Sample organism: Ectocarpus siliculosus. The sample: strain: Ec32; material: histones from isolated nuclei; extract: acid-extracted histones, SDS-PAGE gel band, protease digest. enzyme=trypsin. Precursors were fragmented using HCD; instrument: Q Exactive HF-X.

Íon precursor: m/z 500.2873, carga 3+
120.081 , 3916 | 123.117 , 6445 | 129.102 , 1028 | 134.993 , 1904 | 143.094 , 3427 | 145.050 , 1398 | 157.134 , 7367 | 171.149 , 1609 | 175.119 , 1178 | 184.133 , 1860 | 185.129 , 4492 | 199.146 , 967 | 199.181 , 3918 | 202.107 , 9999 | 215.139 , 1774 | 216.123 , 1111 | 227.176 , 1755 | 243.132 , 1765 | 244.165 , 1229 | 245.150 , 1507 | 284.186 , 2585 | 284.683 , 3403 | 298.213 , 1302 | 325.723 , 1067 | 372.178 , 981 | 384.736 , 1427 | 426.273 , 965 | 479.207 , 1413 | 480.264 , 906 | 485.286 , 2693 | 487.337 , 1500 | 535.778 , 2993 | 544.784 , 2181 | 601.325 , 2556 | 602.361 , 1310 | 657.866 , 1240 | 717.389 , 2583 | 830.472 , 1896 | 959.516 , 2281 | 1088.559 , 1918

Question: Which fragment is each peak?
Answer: 157.134 = a_2, 175.119 = y_1, 185.129 = b_2, 298.213 = b_3, 372.178 = LEE internal, 480.264 = y_8++, 487.337 = y_4, 535.778 = y_9-H2O++, 544.784 = y_9++, 601.325 = y_10++, 602.361 = y_5, 657.866 = y_11++, 717.389 = y_6, 830.472 = y_7, 959.516 = y_8, 1088.559 = y_9

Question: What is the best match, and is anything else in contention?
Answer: ALLLEELDDAKIR - 99%